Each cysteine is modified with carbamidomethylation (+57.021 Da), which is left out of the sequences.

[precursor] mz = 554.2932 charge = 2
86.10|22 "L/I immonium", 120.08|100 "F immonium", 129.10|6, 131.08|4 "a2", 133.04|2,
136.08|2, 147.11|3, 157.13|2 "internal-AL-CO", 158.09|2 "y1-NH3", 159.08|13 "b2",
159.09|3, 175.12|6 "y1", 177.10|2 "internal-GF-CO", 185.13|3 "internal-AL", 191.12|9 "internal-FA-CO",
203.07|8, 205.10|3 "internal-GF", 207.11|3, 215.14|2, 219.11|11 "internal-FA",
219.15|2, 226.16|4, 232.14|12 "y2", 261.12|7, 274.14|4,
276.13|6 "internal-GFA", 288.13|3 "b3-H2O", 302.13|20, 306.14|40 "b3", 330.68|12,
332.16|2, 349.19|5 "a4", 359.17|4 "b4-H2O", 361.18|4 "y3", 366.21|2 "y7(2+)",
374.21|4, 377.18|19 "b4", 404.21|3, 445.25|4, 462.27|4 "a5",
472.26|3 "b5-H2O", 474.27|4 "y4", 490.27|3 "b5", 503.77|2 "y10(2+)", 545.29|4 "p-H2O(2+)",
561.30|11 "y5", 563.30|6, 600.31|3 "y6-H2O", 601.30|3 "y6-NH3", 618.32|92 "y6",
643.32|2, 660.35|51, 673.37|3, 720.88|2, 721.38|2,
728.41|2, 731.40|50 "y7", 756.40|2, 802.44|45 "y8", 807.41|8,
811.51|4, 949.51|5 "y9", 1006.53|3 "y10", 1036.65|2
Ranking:
- TGFALGSIEGR - 0.99
PTMs: none
Molecular formula: C48H78N14O16
Intensity explained: 74%
Cleavages seen: 10 of 10
Protein: mRNA export factor RAE1 (RAE1, P78406)
Residues whose order the peaks leave open: none
Probable co-eluting peptide: SDVFPGPSFR/2 at m/z 554.78, with b2 203.07, b3 302.13, y5 563.30, y6 660.35, y7 807.41

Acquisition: The sample comes from Homo sapiens. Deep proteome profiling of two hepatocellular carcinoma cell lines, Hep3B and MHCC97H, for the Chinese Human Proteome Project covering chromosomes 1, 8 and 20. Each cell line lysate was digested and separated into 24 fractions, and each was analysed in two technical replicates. Experimental condition: run type: fraction series; strain: Hep3B; material: cells; health: hepatocellular carcinoma; method: Q Exactive, data-dependent LC-MS/MS; fraction: fraction 6. Fragmentation mode: HCD.